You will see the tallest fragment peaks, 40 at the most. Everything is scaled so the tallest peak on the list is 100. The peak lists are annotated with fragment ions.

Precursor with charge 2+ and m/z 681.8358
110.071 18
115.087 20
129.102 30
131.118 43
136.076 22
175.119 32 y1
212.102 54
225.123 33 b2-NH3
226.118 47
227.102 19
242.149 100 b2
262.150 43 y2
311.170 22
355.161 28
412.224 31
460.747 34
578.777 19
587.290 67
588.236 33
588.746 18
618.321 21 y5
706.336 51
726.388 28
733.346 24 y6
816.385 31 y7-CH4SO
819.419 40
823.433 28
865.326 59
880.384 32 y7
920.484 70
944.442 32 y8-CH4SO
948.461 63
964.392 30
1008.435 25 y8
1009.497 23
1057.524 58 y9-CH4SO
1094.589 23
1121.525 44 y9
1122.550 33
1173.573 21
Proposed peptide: LQLQM(ox)DNLESR
Conf.: 99%
Modifications: oxidation on M5
Calculated mass: 1361.6609 Da
Precursor mass error: -2.8 ppm
Intensity explained: 33%
Bond coverage: 7 of 10
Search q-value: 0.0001

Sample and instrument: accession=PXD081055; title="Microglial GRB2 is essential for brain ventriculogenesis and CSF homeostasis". Organism(s): Mus musculus. Proteolysis was carried out with trypsin. Acquisition details: instrument Q Exactive Plus, fragmentation HCD.